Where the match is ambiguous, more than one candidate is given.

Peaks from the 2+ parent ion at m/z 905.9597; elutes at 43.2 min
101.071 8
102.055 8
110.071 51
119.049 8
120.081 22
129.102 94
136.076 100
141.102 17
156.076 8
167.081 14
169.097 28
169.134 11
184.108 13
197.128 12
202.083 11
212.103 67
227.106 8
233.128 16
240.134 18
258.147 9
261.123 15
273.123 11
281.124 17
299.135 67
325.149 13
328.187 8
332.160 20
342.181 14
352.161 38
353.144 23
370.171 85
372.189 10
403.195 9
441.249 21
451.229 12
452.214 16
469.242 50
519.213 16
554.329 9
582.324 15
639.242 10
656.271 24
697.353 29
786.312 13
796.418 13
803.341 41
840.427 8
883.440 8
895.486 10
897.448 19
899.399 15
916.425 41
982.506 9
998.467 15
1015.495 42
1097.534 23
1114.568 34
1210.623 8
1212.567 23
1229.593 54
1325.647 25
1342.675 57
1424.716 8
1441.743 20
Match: PNSAVLDVVIFHRDDN
Estimated probability: 0.95
Other contenders: none
PTMs: none
Formula: C79H123N23O26
Calculated monoisotopic mass: 1809.9010 Da
Error: +2.1 ppm
Bonds covered: 11 of 15
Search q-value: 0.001
From protein: Allergen Cr-PI (LOC103514781, A0A1S4EI64)
Residues: 998-1013
Precursor neutral mass: 1809.905 Da
Stretches of unproven order: P1-N2, R13-N16
Ion assignments:
519.213: y4
656.271: y5
803.341: y6
916.425: y7
1015.495: y8
1114.568: y9
1229.593: y10
1342.675: y11
1441.743: y12
212.103: b2
299.135: b3
370.171: b4
469.242: b5
582.324: b6
697.353: b7
796.418: b8
895.486: b9
639.242: y5-NH3
786.312: y6-NH3
899.399: y7-NH3
998.467: y8-NH3
1097.534: y9-NH3
1212.567: y10-NH3
1325.647: y11-NH3
1424.716: y12-NH3
281.124: b3-H2O
352.161: b4-H2O
353.144: b4-NH3
451.229: b5-H2O
452.214: b5-NH3
184.108: a2
441.249: a5
554.329: a6
897.448: precursor-NH3²⁺
202.083: int NS
328.187: int VLD
372.189: int NSAV
110.071: H immonium
120.081: F immonium

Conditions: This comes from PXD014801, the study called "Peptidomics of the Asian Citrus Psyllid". This one is from Diaphorina citri. No protease was added before measurement. Run on Orbitrap Fusion Lumos.